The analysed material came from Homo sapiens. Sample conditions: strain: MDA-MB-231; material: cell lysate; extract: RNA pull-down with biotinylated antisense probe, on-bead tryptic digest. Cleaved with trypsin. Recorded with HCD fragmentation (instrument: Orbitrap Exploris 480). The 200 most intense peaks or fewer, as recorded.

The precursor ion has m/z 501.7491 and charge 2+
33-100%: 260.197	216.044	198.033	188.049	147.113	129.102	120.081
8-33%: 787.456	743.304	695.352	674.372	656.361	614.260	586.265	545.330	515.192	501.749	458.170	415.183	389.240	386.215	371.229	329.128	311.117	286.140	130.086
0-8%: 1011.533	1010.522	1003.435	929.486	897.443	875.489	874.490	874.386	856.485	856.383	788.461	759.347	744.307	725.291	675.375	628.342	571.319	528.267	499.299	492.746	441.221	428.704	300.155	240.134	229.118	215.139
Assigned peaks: 147.113: y1+ +K, 260.197: y2+ +I, 389.240: y3+ +E, 614.260: b5+, 743.304: b6+ +E, 856.383: b7+ +I, 129.102: y1-H2O+, 130.086: y1-NH3+, 371.229: y3-H2O+, 725.291: b6-H2O+, 586.265: a5+, 492.746: prec-H2O++, 501.749: prec++, 744.307: b6+ isotope
Peptide call: (pyro)-QNLQM(ox)EIK (0.90)
Chemical formula: C42H71N11O15S
Monoisotopic mass: 1001.4852 Da
Precursor error: -1.5 ppm
Backbone bonds with an ion: 3 of 7
Protein's organism: Homo sapiens
Neutral mass: 1001.484 Da